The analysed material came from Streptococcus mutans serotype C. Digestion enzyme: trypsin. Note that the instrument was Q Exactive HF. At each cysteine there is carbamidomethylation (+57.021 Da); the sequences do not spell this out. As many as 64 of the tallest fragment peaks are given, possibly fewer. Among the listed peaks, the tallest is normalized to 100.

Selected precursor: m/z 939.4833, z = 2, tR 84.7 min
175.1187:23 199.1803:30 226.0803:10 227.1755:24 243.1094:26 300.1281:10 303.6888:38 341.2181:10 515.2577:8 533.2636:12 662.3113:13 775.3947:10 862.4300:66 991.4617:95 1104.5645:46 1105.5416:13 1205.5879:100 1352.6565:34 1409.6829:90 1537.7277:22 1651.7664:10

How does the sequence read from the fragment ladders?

The precursor appears at m/z 939.4833 with charge 2+; its neutral mass is 1876.952 Da.

From the C-terminus, the y series, with water plus one proton (19.018) as its origin:
y1 175.1187: +156.1009 = R
y? 533.2636: +358.1449 = residues left unassigned
y? 662.3113: +129.0477 = E
y? 775.3947: +113.0834 = L/I
y? 862.4300: +87.0353 = S
y? 991.4617: +129.0317 = E
y? 1104.5645: +113.1028 = L/I
y? 1409.6829: +305.1184 = residues left unassigned
y? 1537.7277: +128.0448 = Q
y? 1651.7664: +114.0387 = N
From the final y ion to the whole peptide (MH+): 226.19 = residues left unassigned

b ladder from the N-terminus, baseline proton = 1.007:
b2 227.1755: +226.1682 = tentatively L/I + L/I
b3 341.2181: +114.0426 = N

That gives (226.1682 Da)NQ(305.1184 Da)LESLE(358.1449 Da)R; these steps do not settle the rest. L is written for L/I.

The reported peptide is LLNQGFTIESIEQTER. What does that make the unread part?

LL weighs 226.168, for the gap of 226.1682.
GFT weighs 305.138, for the gap of 305.1184.
QTE weighs 358.149, for the gap of 358.1449.
Total: 1876.953 Da calculated, 1876.952 Da from the precursor.

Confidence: 99%
Annotation: 175.1187 [y1]; 533.2636 [y4]; 662.3113 [y5]; 775.3947 [y6]; 862.4300 [y7]; 991.4617 [y8]; 1104.5645 [y9]; 1205.5879 [y10]; 1352.6565 [y11]; 1409.6829 [y12]; 1537.7277 [y13]; 1651.7664 [y14]; 227.1755 [b2]; 341.2181 [b3]; 515.2577 [y4-H2O]; 199.1803 [a2]; 243.1094 [internal-NQ]; 300.1281 [internal-NQG]